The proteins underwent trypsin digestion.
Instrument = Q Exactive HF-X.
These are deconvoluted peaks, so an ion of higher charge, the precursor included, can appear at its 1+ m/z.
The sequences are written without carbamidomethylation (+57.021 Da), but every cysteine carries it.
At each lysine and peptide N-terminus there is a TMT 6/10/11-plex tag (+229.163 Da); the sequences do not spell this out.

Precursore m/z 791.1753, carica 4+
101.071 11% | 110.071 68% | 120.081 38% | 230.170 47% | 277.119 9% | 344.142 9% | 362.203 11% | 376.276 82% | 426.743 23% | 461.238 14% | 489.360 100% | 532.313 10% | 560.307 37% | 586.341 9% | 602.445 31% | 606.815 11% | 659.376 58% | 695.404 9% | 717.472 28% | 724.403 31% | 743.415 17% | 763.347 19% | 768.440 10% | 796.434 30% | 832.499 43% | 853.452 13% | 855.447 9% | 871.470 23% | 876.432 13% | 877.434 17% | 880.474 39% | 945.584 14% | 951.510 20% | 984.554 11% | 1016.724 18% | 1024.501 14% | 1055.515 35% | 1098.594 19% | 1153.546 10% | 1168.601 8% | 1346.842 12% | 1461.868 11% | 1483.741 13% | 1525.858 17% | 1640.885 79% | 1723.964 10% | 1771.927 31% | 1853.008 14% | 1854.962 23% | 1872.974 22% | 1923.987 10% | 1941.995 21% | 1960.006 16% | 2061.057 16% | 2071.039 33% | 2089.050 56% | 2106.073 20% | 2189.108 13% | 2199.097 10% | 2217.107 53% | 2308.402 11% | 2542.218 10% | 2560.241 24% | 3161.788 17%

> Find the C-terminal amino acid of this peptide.
K = lysine.

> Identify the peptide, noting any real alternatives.
ACVVHGSDLKDMTSEQLDDILK
Confidence: 0.99
Alternatives: none found

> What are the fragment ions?
  376.276 y1
  489.360 y2
  602.445 y3
  717.472 y4
  832.499 y5
  945.584 y6
  461.238 b2
  560.307 b3
  659.376 b4
  796.434 b5
  853.452 b6
  1055.515 b8
  1168.601 b9
  1525.858 b10
  1640.885 b11
  1771.927 b12
  1872.974 b13
  1960.006 b14
  2089.050 b15
  2217.107 b16
  2560.241 b19
  1854.962 b13-H2O
  1941.995 b14-H2O
  2071.039 b15-H2O
  2199.097 b16-H2O
  2542.218 b19-H2O
  532.313 a3
  768.440 a5
  2061.057 a15
  2189.108 a16
  101.071 Imm-Q
  110.071 Imm-H
  230.170 cleaved tag

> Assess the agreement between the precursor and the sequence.
m/z (calc) = 791.1752; error = +0.1 ppm.